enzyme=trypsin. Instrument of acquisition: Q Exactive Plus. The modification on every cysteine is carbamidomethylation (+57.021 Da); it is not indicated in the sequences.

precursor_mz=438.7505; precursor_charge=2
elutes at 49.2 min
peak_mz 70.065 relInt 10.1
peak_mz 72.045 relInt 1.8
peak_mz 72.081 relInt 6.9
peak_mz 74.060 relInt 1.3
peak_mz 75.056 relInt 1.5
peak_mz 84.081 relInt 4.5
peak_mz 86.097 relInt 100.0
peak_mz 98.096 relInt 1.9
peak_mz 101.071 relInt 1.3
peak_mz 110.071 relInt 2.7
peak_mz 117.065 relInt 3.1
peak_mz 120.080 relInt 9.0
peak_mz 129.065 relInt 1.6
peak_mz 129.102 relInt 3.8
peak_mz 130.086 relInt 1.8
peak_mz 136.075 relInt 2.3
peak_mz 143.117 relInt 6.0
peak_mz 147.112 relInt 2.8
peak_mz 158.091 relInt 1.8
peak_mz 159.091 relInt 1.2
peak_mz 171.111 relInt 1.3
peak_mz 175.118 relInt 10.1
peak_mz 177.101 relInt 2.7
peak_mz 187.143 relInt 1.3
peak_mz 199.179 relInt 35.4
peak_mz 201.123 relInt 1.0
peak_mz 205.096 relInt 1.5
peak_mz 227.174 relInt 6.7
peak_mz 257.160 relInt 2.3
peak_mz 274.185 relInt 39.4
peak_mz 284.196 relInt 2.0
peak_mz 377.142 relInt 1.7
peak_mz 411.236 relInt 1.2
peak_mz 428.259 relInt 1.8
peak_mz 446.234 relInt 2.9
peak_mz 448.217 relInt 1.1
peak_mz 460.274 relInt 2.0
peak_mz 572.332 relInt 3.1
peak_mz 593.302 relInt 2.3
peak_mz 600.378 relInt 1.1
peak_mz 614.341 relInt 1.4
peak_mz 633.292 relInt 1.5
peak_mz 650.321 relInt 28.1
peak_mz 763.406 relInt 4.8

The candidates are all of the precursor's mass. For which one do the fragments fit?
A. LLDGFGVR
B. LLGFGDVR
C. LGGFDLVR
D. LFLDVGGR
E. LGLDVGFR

Choice B, LLGFGDVR.

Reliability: firm
Labelled peaks:
* 72.081 = immonium V
* 86.097 = immonium L/I
* 120.080 = immonium F
* 143.117 = int. LG-CO
* 158.091 = y1-NH3
* 171.111 = int. LG
* 175.118 = y1
* 177.101 = int. GF-CO
* 199.179 = a2
* 205.096 = int. GF
* 227.174 = b2
* 257.160 = y2-NH3
* 274.185 = y2
* 284.196 = b3
* 377.142 = int. GFGD
* 446.234 = y4
* 593.302 = y5
* 633.292 = y6-NH3
* 650.321 = y6
* 763.406 = y7